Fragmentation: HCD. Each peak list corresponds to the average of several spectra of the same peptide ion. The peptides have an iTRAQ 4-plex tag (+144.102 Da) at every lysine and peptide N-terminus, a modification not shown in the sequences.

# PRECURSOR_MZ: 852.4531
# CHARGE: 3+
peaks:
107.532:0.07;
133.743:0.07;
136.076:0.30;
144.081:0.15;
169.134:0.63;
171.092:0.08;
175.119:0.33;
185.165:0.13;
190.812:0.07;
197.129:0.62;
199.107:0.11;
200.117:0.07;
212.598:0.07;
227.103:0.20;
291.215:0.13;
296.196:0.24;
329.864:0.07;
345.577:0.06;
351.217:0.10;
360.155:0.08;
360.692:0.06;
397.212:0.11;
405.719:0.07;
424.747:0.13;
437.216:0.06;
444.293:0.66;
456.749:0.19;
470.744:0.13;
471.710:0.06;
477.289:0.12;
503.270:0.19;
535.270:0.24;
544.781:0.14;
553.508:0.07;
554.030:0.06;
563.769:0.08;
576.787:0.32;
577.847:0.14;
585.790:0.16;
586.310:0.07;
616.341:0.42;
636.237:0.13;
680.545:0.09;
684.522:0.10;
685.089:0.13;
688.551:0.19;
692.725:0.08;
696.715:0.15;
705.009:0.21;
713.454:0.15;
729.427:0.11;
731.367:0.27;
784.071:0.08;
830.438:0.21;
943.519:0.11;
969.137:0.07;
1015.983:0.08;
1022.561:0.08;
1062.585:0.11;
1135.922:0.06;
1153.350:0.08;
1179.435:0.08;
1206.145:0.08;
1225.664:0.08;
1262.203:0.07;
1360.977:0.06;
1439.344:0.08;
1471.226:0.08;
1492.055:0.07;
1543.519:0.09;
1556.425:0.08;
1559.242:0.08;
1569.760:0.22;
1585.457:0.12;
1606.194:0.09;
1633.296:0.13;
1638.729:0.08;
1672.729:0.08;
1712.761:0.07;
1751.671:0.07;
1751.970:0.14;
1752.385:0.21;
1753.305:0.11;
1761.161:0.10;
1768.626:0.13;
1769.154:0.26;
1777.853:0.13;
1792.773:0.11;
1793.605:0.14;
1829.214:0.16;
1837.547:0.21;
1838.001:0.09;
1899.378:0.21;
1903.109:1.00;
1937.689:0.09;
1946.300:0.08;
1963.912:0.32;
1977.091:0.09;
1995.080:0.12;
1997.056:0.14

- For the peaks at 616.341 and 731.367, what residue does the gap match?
  The residue mass of aspartate (D) is 115.027, which matches the gap of 115.026.

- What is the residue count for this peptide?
  Length: 21 residues.

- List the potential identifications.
  * RM[+15.9949]PTFFETFPVVLVDGDGIVR (0.99)

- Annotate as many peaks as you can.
  m/z 444.293: y4
m/z 616.341: y6
m/z 175.119: y1
m/z 576.787: b8-H2O^2
m/z 731.367: y7
m/z 535.270: b7^2
m/z 296.196: internal-PVV
m/z 830.438: y8
m/z 585.790: b8^2
m/z 470.744: b6^2
m/z 943.519: y9
m/z 729.427: b5-CH4SO
m/z 397.212: b5^2

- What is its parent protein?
  Photosystem II CP47 reaction center protein (psbB, P56777), residues 358 to 378.

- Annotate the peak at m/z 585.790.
  The peak at m/z 585.790 is assigned to b8^2, which represents the first 8 residues (RMPTFFET), charge 2+.